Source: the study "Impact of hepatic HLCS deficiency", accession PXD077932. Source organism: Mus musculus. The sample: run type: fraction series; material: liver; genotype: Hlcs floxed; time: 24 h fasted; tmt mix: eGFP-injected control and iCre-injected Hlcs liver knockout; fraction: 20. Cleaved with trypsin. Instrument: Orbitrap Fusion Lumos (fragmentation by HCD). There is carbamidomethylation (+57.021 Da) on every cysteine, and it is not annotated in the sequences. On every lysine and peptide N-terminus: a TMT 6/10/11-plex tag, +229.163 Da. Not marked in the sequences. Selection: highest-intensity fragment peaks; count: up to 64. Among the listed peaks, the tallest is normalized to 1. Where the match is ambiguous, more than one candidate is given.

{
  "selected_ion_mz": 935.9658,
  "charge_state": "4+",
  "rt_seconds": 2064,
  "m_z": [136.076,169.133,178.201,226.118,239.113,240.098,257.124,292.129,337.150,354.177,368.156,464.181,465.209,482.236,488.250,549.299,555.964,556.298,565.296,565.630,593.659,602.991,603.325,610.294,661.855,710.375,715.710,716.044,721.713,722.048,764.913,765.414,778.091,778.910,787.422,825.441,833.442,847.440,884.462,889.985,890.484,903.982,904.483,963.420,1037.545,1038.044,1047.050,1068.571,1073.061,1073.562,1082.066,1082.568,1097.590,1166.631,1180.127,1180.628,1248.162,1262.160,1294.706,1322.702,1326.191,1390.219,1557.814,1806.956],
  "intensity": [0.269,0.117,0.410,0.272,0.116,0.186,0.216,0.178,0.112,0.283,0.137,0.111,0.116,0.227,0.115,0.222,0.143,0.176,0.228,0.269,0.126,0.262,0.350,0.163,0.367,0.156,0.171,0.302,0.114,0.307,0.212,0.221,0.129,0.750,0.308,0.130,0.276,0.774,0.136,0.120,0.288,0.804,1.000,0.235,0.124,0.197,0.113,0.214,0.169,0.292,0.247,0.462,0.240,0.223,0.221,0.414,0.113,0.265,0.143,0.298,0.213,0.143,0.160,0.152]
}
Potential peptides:
#1 RPTEQQQPQPHHIPTSAPVYQQPQQQQM[Oxidation]TS [0.90]
Elemental formula: C157[13C]4H251N48[15N]O52S
Calculated monoisotopic mass: 3739.8328 Da
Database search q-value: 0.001
Source protein: LIM and SH3 domain protein 1 (Lasp1, Q61792)
Location: 154-183
Organism: Mus musculus
Specificity: one end was not made by the enzyme
Identified fragments:
963.420  y8
1097.590  b7
549.299  b7^2
1322.702  b9 +PQ
661.855  b9^2
710.375  b10^2 +P
778.910  b11^2 +H
847.440  b12^2 +H
565.296  b12^3
1806.956  b13 +I
903.982  b13^2
602.991  b13^3
1082.066  b17^2
721.713  b17^3
1180.127  b19^2 +PV
464.181  y4-H2O
1037.545  b16-H2O^2
1038.044  b16-NH3^2
1073.061  b17-H2O^2
1073.562  b17-NH3^2
1294.706  a9
354.177  int(QQP)
482.236  int(QQQP)
488.250  int(PVYQ)
610.294  int(PQQQQ)
136.076  Y immonium
565.630  b12^3 M+1
603.325  b13^3 M+1
904.483  b13^2 M+1
1082.568  b17^2 M+1
1180.628  b19^2 M+1